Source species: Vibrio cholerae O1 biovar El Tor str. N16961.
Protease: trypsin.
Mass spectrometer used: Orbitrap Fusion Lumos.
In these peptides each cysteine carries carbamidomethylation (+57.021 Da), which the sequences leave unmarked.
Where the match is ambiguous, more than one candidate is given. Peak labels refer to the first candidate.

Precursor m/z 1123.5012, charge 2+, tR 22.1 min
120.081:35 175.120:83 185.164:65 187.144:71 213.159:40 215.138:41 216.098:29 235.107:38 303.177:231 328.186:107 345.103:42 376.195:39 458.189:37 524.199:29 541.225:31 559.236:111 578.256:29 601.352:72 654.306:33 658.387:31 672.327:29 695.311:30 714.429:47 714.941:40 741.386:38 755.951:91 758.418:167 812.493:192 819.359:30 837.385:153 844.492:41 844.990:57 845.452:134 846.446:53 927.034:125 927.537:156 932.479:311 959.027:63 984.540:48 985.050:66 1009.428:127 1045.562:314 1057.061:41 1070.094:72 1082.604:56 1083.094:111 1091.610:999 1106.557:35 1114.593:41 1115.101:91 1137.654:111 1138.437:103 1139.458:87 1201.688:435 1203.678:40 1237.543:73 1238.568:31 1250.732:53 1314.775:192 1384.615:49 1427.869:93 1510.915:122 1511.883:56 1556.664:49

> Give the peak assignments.
175.12 -> y1; 303.18 -> y2; 695.31 -> y5; 837.39 -> y7; 1009.43 -> y9; 1237.54 -> y11; 1384.62 -> y12; 1556.66 -> y14; 213.16 -> b2; 328.19 -> b3; 672.33 -> b6-H2O; 185.16 -> a2; 120.08 -> imm. F

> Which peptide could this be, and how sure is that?
LVDFNTGDFVEGDAANYDQR
Assignment confidence: 99%

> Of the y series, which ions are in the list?
y1, y2, y5, y7, y9, y11, y12 and y14.

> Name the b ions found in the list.
b2 and b3.

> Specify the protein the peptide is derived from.
Na(+)-translocating NADH-quinone reductase subunit C (nqrC, P0C6E0), residues 75 to 94.